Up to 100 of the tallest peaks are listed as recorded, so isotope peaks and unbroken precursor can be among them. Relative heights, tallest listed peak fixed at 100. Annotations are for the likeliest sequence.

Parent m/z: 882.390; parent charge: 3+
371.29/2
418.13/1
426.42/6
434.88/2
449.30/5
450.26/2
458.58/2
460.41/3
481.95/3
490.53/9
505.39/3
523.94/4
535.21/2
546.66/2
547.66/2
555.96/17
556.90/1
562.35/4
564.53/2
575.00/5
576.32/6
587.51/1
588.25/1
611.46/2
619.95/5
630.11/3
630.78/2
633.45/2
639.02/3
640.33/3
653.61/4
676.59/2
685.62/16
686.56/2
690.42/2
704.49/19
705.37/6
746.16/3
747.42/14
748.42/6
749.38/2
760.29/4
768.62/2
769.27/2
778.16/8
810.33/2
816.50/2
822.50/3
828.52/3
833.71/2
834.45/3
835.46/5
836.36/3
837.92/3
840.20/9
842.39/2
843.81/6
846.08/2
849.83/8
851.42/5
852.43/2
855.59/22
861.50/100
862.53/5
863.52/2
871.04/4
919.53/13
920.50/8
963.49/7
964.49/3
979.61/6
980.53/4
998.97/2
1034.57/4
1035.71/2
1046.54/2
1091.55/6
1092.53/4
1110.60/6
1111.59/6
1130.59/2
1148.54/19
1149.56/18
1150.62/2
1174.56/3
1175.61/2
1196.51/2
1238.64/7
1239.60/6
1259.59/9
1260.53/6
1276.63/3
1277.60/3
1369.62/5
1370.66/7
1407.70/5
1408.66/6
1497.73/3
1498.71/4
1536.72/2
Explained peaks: y4 449.30 | y5 +L 562.35 | y6 +A 633.45 | y7 +G 690.42 | y8 +G 747.42 | y10 +GD 919.53 | y11 +D 1034.57 | y12 +G 1091.55 | y13 +G 1148.54 | y13^2 575.00 | y14 +Q 1276.63 | y14^2 639.02 | y15 +M 1407.70 | b2 +[TMT6plex]-M[Oxidation]Q 505.39 | b3 +A 576.32 | b4 +Q 704.49 | b5 +M[Oxidation] 851.42 | b6 +Q 979.61 | b6^2 490.53 | b7 +M 1110.60 | b7^2 555.96 | b8 +Q 1238.64 | b9 +M 1369.62 | b9^2 685.62 | b10 +Q 1497.73 | b11^2 +G 778.16 | y13-18 1130.59 | y14-17 1259.59 | b4 iso1 705.37 | y8 iso1 748.42 | b5 iso1 852.43 | y10 iso1 920.50 | b6 iso1 980.53 | b7 iso1 1111.59 | b8 iso1 1239.60 | y14-17 iso1 1260.53 | y14 iso1 1277.60
Likeliest peptide: [TMT6plex]-M[Oxidation]QAQM[Oxidation]QMQMQGGDGDGGALGHHV
Match confidence: 65%
Not ruled out: [TMT6plex]-M[Oxidation]QAQMQM[Oxidation]QMQGGDGDGGALGHHV 35%
Same sequence; the site is what is uncertain.
Neutral mass: 2644.148 Da

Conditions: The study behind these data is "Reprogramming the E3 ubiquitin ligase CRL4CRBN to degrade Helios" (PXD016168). The analysed material came from Homo sapiens. The enzyme used for digestion was trypsin. Instrument = Orbitrap Fusion Lumos; fragmentation = CID. Fragment tolerance: 0.5 m/z.